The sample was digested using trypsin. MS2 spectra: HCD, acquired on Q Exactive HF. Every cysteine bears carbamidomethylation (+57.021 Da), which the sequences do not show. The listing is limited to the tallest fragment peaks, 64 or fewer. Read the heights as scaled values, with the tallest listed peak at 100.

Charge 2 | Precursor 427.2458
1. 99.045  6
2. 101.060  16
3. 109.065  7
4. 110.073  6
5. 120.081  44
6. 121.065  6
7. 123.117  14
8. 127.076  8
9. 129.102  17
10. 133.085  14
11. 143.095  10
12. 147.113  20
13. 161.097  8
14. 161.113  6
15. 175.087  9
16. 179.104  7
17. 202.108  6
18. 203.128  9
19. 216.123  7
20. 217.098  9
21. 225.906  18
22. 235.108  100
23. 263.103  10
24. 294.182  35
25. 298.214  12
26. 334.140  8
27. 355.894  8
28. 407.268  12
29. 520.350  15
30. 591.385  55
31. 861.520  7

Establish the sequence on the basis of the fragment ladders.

The precursor ion (m/z 427.2458, charge 2+) has a neutral mass of 852.477 Da.

From the C-terminus, the y series, with water plus one proton (19.018) as its origin:
y1 147.113: +128.095 = K
y2 294.182: +147.069 = F
y3 407.268: +113.086 = L/I
y4 520.350: +113.082 = L/I
y5 591.385: +71.035 = A
Step from the last y ion to MH+: 262.10 = a gap (could be D + F, or M + M, in either order)

Series: b; read from: N-terminus; start: a proton (1.007):
b2 263.103: +262.096 = a gap (could be D + F, or M + M, in either order)
b3 334.140: +71.037 = A

These singly charged ions give only part of the sequence: <262.096>ALLFK. I and L are not distinguished.

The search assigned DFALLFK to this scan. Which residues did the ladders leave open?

Gap 262.096 -> DF (262.095)
The whole peptide comes to 852.475 Da, against 852.477 measured.

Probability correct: 99%
Marked peaks:
mz,ion
235.108,a2
591.385,y5
120.081,immonium F
294.182,y2
147.113,y1
129.102,y1-H2O
520.350,y4
407.268,y3
298.214,int ALL
263.103,b2
334.140,b3